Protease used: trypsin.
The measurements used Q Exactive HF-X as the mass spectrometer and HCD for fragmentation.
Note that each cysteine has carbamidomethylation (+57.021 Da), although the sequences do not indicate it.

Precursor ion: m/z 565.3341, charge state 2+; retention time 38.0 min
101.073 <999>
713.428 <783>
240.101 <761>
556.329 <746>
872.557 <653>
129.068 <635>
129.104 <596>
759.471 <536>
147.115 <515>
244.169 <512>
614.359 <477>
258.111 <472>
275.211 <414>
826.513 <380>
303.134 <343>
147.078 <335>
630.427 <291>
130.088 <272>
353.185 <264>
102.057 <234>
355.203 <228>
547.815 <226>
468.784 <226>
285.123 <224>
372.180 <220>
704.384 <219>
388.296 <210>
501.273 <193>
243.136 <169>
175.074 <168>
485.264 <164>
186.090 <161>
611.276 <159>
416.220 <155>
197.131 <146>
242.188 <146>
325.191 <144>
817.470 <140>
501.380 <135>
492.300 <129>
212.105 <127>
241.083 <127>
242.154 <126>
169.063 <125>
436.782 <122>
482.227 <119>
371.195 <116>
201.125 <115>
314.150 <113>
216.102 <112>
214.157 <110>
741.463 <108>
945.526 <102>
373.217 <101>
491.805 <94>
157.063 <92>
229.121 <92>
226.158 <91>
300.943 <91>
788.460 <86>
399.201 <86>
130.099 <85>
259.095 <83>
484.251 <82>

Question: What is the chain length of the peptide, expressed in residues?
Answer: Its length is 9 residues.

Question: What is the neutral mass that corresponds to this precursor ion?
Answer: Take the m/z, subtract 1.00728, multiply what remains by 2, and you get 1128.654 Da.

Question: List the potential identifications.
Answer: EQLEEIIKK (0.99)

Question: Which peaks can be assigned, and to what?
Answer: 101.073 [Imm-Q], 240.101 [b2-H2O+], 556.329 [precursor-H2O++], 872.557 [y7+], 129.104 [y1-H2O+], 759.471 [y6+], 147.115 [y1+], 258.111 [b2+], 275.211 [y2+], 630.427 [y5+], 130.088 [y1-NH3+], 353.185 [b3-H2O+], 102.057 [a1+], 372.180 [int(LEE)], 388.296 [y3+], 485.264 [int(LEEI)], 611.276 [b5-H2O+], 501.380 [y4+], 492.300 [y8-NH3++], 241.083 [b2-NH3+], 436.782 [y7++], 482.227 [b4-H2O+], 371.195 [b3+], 741.463 [y6-H2O+], 491.805 [y8-H2O++]
Likely also present: SSQIVLQEPK (2+), giving 175.074 [b2+], 244.169 [y2+], 303.134 [b3+], 416.220 [b4+], 501.273 [y4+], 614.359 [y5+], 713.428 [y6+], 826.513 [y7+]